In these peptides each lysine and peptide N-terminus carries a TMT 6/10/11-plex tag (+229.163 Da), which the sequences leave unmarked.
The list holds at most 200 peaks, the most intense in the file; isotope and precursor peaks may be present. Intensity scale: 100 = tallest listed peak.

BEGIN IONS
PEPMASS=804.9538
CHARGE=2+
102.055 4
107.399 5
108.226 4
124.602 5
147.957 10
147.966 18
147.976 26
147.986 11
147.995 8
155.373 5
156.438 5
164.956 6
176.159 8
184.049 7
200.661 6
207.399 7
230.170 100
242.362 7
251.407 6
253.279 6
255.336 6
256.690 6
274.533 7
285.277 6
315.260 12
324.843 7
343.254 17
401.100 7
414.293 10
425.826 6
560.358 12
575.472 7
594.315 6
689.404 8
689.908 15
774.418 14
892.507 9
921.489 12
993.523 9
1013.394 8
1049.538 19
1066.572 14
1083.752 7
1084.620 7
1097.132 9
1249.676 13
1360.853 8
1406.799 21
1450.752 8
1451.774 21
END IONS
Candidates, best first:
* LASSEGFQKPS, probability 99%
Chemical formula: C66[13C]8H119N15[15N]2O22
Mass error: +0.4 ppm
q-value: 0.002
Source protein: Cingulin (CGN, A7YH32)
Protein positions: 1028-1038
Protein's organism: Canis lupus
Cleavage: one end was not made by the enzyme
Stretches of unproven order: S3-E5, P10-S11
Assignments: cleaved tag 230.170 | b9 1406.799 | b8 1049.538 | b1 343.254 | b6 774.418 | a1 315.260 | y3 560.358 | b7 921.489 | b2 414.293 | y6 892.507 | imm(E) 102.055

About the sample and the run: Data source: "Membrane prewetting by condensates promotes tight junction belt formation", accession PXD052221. Taxonomy: Canis lupus familiaris. Proteins were cut into peptides with trypsin. The data come from Orbitrap Fusion Lumos.